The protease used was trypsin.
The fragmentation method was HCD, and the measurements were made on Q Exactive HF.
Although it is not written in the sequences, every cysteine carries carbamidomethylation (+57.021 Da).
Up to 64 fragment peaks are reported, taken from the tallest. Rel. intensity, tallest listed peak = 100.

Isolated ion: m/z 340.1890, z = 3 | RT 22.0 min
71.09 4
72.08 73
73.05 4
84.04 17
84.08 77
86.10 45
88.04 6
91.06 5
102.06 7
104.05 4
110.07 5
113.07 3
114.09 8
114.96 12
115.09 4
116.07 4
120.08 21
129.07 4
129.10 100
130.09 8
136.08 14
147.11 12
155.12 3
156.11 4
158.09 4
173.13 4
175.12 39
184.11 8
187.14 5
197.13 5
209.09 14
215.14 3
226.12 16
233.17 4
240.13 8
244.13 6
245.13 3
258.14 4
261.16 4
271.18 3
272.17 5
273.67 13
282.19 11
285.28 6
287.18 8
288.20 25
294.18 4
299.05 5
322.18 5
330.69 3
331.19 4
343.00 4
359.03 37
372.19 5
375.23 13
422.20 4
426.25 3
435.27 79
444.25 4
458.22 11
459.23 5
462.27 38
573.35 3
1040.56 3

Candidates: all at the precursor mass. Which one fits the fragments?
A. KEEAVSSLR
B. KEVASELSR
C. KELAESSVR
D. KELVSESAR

Answer: A
Count of matched b and y ions: 6 for A, 3 for B, 2 for C and 2 for D.

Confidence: 0.99
Fragment annotation: 175.12 = y1, 288.20 = y2, 375.23 = y3, 462.27 = y4, 258.14 = b2, 458.22 = b4, 158.09 = y1-NH3, 271.18 = y2-NH3, 444.25 = y4-H2O, 240.13 = b2-H2O, 72.08 = imm V, 84.04 = imm E-H2O, 84.08 = imm K-NH3, 86.10 = imm L/I, 102.06 = imm E